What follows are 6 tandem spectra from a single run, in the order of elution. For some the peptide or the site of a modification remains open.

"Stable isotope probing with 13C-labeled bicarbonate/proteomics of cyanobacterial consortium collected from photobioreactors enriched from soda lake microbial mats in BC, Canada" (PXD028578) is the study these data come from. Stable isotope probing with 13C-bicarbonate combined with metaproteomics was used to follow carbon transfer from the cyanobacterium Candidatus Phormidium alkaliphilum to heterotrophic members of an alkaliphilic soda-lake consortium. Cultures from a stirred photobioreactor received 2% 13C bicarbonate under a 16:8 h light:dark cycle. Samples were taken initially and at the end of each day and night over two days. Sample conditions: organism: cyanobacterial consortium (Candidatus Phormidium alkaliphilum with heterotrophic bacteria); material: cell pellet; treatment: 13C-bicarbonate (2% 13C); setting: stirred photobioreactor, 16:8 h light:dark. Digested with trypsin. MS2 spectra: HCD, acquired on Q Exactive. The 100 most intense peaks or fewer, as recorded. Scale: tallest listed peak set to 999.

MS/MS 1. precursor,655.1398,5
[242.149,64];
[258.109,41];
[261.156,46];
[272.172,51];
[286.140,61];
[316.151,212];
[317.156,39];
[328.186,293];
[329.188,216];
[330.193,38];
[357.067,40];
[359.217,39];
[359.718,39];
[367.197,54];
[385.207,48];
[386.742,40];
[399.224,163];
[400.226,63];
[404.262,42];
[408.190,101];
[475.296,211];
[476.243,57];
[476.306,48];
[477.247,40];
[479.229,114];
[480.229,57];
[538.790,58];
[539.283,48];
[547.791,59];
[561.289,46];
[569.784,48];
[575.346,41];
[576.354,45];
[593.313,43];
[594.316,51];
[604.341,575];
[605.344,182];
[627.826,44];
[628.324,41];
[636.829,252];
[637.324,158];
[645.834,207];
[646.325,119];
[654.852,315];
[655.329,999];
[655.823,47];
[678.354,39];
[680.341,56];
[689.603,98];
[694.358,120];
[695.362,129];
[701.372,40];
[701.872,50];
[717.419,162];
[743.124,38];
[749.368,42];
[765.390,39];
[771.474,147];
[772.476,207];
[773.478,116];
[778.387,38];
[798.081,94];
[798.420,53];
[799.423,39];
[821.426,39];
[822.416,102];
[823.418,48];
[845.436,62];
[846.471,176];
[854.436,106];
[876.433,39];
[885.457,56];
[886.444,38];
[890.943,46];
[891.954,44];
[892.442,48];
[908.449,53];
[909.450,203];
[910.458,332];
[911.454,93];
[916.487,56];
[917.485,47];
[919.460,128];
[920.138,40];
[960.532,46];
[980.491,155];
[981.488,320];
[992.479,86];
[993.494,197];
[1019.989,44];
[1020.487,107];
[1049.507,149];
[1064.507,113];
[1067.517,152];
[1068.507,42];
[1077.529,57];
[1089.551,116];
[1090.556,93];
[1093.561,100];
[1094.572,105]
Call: VTTTIGYGSPNKANTAGVHGAALGGEEIEATRK at M+1
Match probability: 70%
Other possibilities: VTTTIGYGSPN(deam)KANTAGVHGAALGGEEIEATRK, 10%; VTTTIGYGSPNKAN(deam)TAGVHGAALGGEEIEATRK, 10%
Peak assignments, taking the likeliest candidate: 404.262: y(3), 475.296: y(4), 604.341: y(5), 717.419: y(6), 359.217: y(6)^2, 846.471: y(7), 1089.551: y(10), 701.372: y(14)^2, 765.390: y(23)^3, 645.834: b(13)^2, 593.313: y(11)-NH3^2, 385.207: b(4)-H2O, 636.829: b(13)-H2O^2, 694.358: b(14)-NH3^2, 242.149: int(ALG), 359.718: y(6)^2 13C, 605.344: y(5) 13C, 701.872: y(14)^2 13C, 1090.556: y(10) 13C

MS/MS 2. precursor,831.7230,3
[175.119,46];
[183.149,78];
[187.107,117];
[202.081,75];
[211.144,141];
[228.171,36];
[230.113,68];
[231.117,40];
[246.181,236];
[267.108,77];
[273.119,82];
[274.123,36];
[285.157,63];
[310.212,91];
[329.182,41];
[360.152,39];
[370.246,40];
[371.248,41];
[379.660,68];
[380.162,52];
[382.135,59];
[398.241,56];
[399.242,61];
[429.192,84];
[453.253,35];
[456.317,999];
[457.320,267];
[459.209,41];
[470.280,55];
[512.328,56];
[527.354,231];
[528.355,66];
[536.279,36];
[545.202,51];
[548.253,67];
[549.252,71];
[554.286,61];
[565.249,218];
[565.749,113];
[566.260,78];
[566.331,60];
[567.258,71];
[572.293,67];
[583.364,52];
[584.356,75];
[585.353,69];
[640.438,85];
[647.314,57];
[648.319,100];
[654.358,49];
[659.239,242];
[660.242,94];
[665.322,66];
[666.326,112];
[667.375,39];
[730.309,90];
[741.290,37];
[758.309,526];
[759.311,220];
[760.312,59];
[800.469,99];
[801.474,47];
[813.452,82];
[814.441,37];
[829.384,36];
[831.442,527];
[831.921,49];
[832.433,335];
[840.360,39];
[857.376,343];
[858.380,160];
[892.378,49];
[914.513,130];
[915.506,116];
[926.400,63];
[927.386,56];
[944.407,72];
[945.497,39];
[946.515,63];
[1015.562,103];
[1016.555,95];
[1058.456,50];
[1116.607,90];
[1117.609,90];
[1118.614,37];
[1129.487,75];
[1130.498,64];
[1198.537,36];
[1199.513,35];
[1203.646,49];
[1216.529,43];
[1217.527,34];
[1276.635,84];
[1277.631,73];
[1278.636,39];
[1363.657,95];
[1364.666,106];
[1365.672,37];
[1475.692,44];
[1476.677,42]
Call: HEDYNVVSNASC(cam)TTNC(cam)LAPIVK at M+1
Match probability: 99%
Monoisotopic mass: 2491.1472 Da
Peak assignments: 246.181: y(2), 456.317: y(4), 527.354: y(5), 640.438: y(6), 800.469: y(7), 914.513: y(8), 1015.562: y(9), 1116.607: y(10), 1276.635: y(11), 1363.657: y(12), 267.108: b(2), 382.135: b(3), 545.202: b(4), 659.239: b(5), 758.309: b(6), 379.660: b(6)^2, 857.376: b(7), 429.192: b(7)^2, 944.407: b(8), 1058.456: b(9), 1129.487: b(10), 565.249: b(10)^2, 1216.529: b(11), 228.171: y(2)-H2O, 741.290: b(6)-NH3, 926.400: b(8)-H2O, 927.386: b(8)-NH3, 730.309: a(6), 829.384: a(7), 183.149: int(PI-CO), 187.107: int(VS), 202.081: int(SN), 211.144: int(PI), 273.119: int(SNA), 274.123: int(C(cam)L), 310.212: int(PIV), 360.152: int(SNAS), 380.162: b(6)^2 13C, 457.320: y(4) 13C, 528.355: y(5) 13C, 565.749: b(10)^2 13C, 660.242: b(5) 13C, 759.311: b(6) 13C, 760.312: b(6) 13C2, 801.474: y(7) 13C, 858.380: b(7) 13C, 1117.609: y(10) 13C, 1118.614: y(10) 13C2, 1130.498: b(10) 13C, 1217.527: b(11) 13C, 1277.631: y(11) 13C, 1278.636: y(11) 13C2, 1364.666: y(12) 13C, 1365.672: y(12) 13C2

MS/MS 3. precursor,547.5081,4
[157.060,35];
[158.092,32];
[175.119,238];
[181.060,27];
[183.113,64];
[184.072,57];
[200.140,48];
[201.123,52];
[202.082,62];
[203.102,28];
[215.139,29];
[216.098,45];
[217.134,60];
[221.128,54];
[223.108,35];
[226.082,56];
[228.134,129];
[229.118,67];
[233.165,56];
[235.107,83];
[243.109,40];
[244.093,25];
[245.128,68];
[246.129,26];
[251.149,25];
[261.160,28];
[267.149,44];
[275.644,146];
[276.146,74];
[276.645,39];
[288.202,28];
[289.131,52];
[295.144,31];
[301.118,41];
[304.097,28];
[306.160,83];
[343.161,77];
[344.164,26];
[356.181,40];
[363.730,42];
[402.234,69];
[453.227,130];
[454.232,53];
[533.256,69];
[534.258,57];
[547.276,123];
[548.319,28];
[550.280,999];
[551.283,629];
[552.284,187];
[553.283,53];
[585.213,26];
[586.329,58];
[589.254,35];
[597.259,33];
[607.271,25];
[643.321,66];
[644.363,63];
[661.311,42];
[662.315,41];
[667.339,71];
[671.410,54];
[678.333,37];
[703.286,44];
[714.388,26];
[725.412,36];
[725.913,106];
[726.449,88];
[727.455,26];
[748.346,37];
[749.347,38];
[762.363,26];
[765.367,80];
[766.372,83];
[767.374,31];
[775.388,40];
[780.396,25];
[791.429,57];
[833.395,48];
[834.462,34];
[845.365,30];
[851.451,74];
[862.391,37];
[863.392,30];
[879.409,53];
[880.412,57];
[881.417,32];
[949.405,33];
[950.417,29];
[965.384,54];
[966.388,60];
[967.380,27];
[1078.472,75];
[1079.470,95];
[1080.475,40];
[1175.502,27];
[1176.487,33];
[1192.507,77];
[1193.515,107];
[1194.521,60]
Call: GGLDFTKDDENINSQPFMR at M+3
Match probability: 99%
Monoisotopic mass: 2182.9953 Da
Peak assignments: 175.119: y(1), 306.160: y(2), 453.227: y(3), 550.280: y(4), 275.644: y(4)^2, 678.333: y(5), 765.367: y(6), 879.409: y(7), 228.134: b(3), 343.161: b(4), 1078.472: b(10), 1192.507: b(11), 158.092: y(1)-NH3, 289.131: y(2)-NH3, 533.256: y(4)-NH3, 661.311: y(5)-NH3, 748.346: y(6)-NH3, 862.391: y(7)-NH3, 200.140: a(3), 184.072: int(NS-H2O), 201.123: int(LD-CO), 202.082: int(NS), 216.098: int(SQ), 217.134: int(PF-CO), 226.082: int(EN-H2O), 229.118: int(LD), 244.093: int(EN), 245.128: int(PF), 246.129: int(PF) 13C, 276.146: y(4)^2 13C, 276.645: y(4)^2 13C2, 344.164: b(4) 13C, 454.232: y(3) 13C, 534.258: y(4)-NH3 13C, 551.283: y(4) 13C, 552.284: y(4) 13C2, 553.283: y(4) 13C3, 662.315: y(5)-NH3 13C, 749.347: y(6)-NH3 13C, 766.372: y(6) 13C, 767.374: y(6) 13C2, 863.392: y(7)-NH3 13C, 880.412: y(7) 13C, 881.417: y(7) 13C2, 1079.470: b(10) 13C, 1080.475: b(10) 13C2, 1193.515: b(11) 13C, 1194.521: b(11) 13C2

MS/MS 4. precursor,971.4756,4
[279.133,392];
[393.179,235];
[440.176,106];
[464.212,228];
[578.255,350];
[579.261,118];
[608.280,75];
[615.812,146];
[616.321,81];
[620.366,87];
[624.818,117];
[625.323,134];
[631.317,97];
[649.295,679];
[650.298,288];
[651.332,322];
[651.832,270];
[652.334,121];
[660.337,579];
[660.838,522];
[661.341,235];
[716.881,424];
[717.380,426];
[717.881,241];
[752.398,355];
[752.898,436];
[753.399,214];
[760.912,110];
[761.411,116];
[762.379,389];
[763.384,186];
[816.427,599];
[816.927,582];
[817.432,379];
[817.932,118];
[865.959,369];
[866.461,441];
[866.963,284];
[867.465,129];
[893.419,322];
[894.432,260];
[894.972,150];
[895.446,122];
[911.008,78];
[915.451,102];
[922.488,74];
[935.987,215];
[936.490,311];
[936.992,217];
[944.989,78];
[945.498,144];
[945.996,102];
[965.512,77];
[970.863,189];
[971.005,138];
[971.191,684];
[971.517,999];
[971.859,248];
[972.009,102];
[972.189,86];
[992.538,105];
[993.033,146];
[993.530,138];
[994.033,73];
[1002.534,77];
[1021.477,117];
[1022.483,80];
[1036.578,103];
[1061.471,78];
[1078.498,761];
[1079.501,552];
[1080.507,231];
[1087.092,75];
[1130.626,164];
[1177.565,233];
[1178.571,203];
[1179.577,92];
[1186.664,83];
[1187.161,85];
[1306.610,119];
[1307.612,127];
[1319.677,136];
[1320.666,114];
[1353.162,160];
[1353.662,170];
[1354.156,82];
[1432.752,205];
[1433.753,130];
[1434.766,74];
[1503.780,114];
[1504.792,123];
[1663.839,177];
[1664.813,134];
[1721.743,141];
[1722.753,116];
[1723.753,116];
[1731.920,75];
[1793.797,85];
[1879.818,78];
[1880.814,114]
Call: IAAHARPVEDSTAIAQVGTISAGNDEEVGQMIANAMDK at M+2
Match probability: 65%
Other possibilities: IAAHARPVEDSTAIAQVGTISAGN(deam)DEEVGQMIANAMDK at M+1, 30%
Peak assignments, taking the likeliest candidate: 393.179: y(3), 464.212: y(4), 578.255: y(5), 649.295: y(6), 762.379: y(7), 893.419: y(8), 1021.477: y(9), 1078.498: y(10), 1177.565: y(11), 1306.610: y(12), 1721.743: y(16), 1879.818: y(18), 620.366: b(6), 624.818: b(12)^2, 1319.677: b(13), 660.337: b(13)^2, 1432.752: b(14), 716.881: b(14)^2, 1503.780: b(15), 752.398: b(15)^2, 816.427: b(16)^2, 865.959: b(17)^2, 944.989: b(19)^2, 1061.471: y(10)-NH3, 615.812: b(12)-H2O^2, 651.332: b(13)-H2O^2, 935.987: b(19)-H2O^2, 936.490: b(19)-NH3^2, 992.538: b(20)-H2O^2, 579.261: y(5) 13C, 625.323: b(12)^2 13C, 650.298: y(6) 13C, 651.832: b(13)-H2O^2 13C, 652.334: b(13)-H2O^2 13C2, 660.838: b(13)^2 13C, 661.341: b(13)^2 13C2, 717.380: b(14)^2 13C, 717.881: b(14)^2 13C2, 752.898: b(15)^2 13C, 753.399: b(15)^2 13C2, 763.384: y(7) 13C, 816.927: b(16)^2 13C, 817.432: b(16)^2 13C2, 817.932: b(16)^2 13C3, 866.461: b(17)^2 13C, 866.963: b(17)^2 13C2, 867.465: b(17)^2 13C3, 936.992: b(19)-NH3^2 13C, 945.498: b(19)^2 13C, 945.996: b(19)^2 13C2, 993.033: b(20)-H2O^2 13C, 993.530: b(20)-H2O^2 13C2, 994.033: b(20)-H2O^2 13C3, 1022.483: y(9) 13C, 1079.501: y(10) 13C, 1080.507: y(10) 13C2, 1178.571: y(11) 13C, 1179.577: y(11) 13C2, 1307.612: y(12) 13C, 1433.753: b(14) 13C, 1434.766: b(14) 13C2, 1504.792: b(15) 13C, 1722.753: y(16) 13C, 1723.753: y(16) 13C2, 1880.814: y(18) 13C

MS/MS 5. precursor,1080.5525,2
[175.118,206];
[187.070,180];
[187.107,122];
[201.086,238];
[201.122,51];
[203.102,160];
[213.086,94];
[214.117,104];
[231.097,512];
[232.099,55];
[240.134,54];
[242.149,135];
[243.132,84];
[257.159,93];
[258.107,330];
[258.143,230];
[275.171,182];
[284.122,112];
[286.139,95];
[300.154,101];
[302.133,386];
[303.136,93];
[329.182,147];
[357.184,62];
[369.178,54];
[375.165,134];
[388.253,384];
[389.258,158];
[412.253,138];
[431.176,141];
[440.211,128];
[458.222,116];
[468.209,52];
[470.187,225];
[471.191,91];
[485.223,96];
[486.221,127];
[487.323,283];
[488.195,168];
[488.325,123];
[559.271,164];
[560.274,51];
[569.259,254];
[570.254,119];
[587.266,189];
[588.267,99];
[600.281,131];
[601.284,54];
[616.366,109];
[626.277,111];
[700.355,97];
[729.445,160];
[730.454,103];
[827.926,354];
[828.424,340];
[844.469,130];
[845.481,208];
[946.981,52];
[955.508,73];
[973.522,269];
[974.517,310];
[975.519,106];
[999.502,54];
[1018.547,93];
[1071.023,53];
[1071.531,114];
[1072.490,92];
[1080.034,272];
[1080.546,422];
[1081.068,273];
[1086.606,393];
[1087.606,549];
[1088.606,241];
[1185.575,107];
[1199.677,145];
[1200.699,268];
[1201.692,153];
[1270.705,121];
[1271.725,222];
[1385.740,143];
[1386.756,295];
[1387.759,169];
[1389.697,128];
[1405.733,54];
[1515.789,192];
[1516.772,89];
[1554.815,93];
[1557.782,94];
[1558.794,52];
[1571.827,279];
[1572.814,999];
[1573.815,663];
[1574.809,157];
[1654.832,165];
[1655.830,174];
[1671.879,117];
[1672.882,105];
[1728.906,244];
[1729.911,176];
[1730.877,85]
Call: TEAEGVGEDAIIEDLEVLQK at M+2
Match probability: 90%
Monoisotopic mass: 2157.0689 Da
Peak assignments: 275.171: y(2), 388.253: y(3), 487.323: y(4), 616.366: y(5), 729.445: y(6), 844.469: y(7), 973.522: y(8), 1086.606: y(9), 1199.677: y(10), 1270.705: y(11), 1385.740: y(12), 1571.827: y(14), 231.097: b(2), 302.133: b(3), 431.176: b(4), 488.195: b(5), 587.266: b(6), 1072.490: b(11), 1185.575: b(12), 257.159: y(2)-H2O, 258.143: y(2)-NH3, 955.508: y(8)-H2O, 1554.815: y(14)-NH3, 213.086: b(2)-H2O, 284.122: b(3)-H2O, 470.187: b(5)-H2O, 569.259: b(6)-H2O, 626.277: b(7)-H2O, 203.102: a(2), 559.271: a(6), 1071.023: prec-NH3^2, 214.117: int(GVG), 258.107: int(AEG), 286.139: int(EGV), 300.154: int(DAI), 232.099: b(2) 13C, 303.136: b(3) 13C, 389.258: y(3) 13C, 471.191: b(5)-H2O 13C, 488.325: y(4) 13C, 560.274: a(6) 13C, 588.267: b(6) 13C, 730.454: y(6) 13C, 845.481: y(7) 13C, 1071.531: prec-NH3^2 13C, 1087.606: y(9) 13C, 1088.606: y(9) 13C2

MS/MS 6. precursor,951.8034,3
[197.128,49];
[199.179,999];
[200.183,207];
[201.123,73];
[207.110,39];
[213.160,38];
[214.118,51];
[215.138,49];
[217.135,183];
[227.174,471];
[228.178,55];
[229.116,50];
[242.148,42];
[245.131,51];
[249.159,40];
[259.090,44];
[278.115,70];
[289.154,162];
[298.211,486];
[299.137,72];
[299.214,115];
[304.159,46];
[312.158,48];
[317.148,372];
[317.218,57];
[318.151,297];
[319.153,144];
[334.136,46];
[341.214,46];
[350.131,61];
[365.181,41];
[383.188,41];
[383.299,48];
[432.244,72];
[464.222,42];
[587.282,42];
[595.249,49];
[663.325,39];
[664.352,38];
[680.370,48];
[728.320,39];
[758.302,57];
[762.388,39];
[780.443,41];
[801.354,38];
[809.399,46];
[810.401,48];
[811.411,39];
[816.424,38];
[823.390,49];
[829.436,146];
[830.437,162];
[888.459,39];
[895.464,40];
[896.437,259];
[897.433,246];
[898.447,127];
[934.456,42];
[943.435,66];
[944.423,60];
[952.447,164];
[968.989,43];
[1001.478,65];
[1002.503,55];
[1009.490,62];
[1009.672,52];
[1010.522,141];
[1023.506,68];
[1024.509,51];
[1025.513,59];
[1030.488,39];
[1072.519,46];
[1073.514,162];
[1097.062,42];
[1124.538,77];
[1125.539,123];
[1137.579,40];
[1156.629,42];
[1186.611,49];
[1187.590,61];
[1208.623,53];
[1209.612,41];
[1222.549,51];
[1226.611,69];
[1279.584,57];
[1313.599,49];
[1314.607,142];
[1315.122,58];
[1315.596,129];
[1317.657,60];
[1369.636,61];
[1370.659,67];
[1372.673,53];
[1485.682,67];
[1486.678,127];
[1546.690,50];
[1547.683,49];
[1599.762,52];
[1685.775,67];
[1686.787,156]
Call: LIALYDDNHISIDGSTDISFTEDVAK at M+1
Match probability: 90%
Monoisotopic mass: 2851.3763 Da
Peak assignments: 317.218: y(3), 432.244: y(4), 809.399: y(7), 896.437: y(8), 1124.538: y(10), 1369.636: y(13), 1313.599: y(24)^2, 227.174: b(2), 298.211: b(3), 201.123: y(2)-NH3, 199.179: a(2), 200.183: a(2) 13C, 228.178: b(2) 13C, 299.214: b(3) 13C, 810.401: y(7) 13C, 811.411: y(7) 13C2, 897.433: y(8) 13C, 1125.539: y(10) 13C